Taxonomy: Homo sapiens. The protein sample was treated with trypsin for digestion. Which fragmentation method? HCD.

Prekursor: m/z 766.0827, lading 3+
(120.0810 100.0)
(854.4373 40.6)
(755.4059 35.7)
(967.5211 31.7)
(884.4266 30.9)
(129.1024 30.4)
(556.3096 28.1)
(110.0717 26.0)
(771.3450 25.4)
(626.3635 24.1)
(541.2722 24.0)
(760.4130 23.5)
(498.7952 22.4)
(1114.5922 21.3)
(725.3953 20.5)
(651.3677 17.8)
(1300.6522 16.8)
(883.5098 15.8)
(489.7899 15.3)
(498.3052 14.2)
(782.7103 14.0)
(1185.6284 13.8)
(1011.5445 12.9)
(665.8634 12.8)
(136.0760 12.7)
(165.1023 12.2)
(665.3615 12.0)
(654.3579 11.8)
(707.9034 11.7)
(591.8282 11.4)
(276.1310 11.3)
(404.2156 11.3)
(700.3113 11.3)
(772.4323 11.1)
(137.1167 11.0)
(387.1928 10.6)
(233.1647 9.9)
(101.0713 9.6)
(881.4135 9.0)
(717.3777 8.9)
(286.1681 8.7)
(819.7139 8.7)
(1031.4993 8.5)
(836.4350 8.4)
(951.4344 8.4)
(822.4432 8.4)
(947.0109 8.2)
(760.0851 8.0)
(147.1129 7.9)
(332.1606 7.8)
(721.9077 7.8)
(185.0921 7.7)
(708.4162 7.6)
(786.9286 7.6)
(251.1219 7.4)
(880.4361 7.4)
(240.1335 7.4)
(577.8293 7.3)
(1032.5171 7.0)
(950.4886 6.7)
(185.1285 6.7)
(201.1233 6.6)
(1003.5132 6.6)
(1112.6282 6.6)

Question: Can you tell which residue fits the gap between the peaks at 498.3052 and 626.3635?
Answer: That is a gap of 128.0583, so it matches glutamine (Q) (residue mass 128.0586).

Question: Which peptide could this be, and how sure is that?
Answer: VREIQEKLDAFIEALHQEK [99%]

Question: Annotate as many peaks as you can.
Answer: {"Q immonium": 101.0713, "H immonium": 110.0717, "b2-17^2": 120.0810, "y1-18": 129.1024, "y1": 147.1129, "internal AL": 185.1285, "y3": 404.2156, "b8-18^2": 489.7899, "b4": 498.3052, "b8^2": 498.7952, "y4": 541.2722, "b9^2": 556.3096, "b10^2": 591.8282, "b5": 626.3635, "y5": 654.3579, "b11^2": 665.3615, "b11^2 13C": 665.8634, "b12^2": 721.9077, "y6": 725.3953, "b6": 755.4059, "prec-18^3": 760.0851, "prec-17^3": 760.4130, "y7-18": 836.4350, "y7": 854.4373, "b16^2": 947.0109, "y8-17": 950.4886, "y8": 967.5211, "y9": 1114.5922, "y10": 1185.6284, "y11": 1300.6522}

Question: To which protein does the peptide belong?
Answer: Dynamin-like GTPase OPA1, mitochondrial (OPA1, O60313), residues 942 to 960.

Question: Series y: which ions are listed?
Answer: y1, y3, y4, y5, y6, y7, y8, y9, y10 and y11.